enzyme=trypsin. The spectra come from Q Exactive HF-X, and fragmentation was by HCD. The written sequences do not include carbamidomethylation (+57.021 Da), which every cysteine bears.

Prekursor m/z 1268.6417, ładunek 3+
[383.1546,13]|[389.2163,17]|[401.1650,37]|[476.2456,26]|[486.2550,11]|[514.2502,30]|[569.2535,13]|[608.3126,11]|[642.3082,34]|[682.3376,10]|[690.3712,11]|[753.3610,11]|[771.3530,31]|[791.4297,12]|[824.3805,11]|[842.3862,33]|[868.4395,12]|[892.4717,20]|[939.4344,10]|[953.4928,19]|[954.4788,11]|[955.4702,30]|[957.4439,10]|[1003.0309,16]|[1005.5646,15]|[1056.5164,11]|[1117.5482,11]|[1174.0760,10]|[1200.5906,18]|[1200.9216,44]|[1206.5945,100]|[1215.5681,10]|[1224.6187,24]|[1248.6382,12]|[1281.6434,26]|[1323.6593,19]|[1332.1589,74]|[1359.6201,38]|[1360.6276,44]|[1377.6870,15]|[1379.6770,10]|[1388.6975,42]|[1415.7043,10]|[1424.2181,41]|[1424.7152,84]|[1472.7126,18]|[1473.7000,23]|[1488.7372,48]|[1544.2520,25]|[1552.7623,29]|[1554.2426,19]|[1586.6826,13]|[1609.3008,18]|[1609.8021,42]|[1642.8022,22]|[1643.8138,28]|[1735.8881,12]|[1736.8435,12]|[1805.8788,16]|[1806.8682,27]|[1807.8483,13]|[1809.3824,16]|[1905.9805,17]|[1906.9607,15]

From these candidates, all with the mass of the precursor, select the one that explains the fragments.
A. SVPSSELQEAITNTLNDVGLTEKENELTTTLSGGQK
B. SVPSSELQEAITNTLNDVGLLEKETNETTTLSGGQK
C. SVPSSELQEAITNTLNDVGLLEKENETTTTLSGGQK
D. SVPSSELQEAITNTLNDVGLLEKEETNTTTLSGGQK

Select A (SVPSSELQEAITNTLNDVGLTEKENELTTTLSGGQK). b and y ions with a match: 25 for A, 22 for B, 22 for C and 22 for D.

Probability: 99%
Annotation:
389.2163 → y4
401.1650 → internal-PSSE
476.2456 → y5
514.2502 → internal-PSSEL
569.2535 → b6-H2O
642.3082 → internal-PSSELQ
682.3376 → b7-H2O
690.3712 → y7
791.4297 → y8
868.4395 → y16++
892.4717 → y9
939.4344 → b9-H2O
953.4928 → y18++
957.4439 → b9
1003.0309 → y19++
1005.5646 → y10
1117.5482 → y21++
1206.5945 → y34+++
1224.6187 → y23++
1248.6382 → y12
1281.6434 → y24++
1323.6593 → y25-NH3++
1332.1589 → y25++
1377.6870 → y13
1388.6975 → y26++
1415.7043 → y27-NH3++
1424.2181 → y27++
1424.7152 → y27++ M+1
1488.7372 → y28++
1544.2520 → y29-NH3++
1552.7623 → y29++
1609.3008 → y30++
1609.8021 → y30++ M+1
1735.8881 → y16
1736.8435 → b33++
1809.3824 → y34++
1905.9805 → y18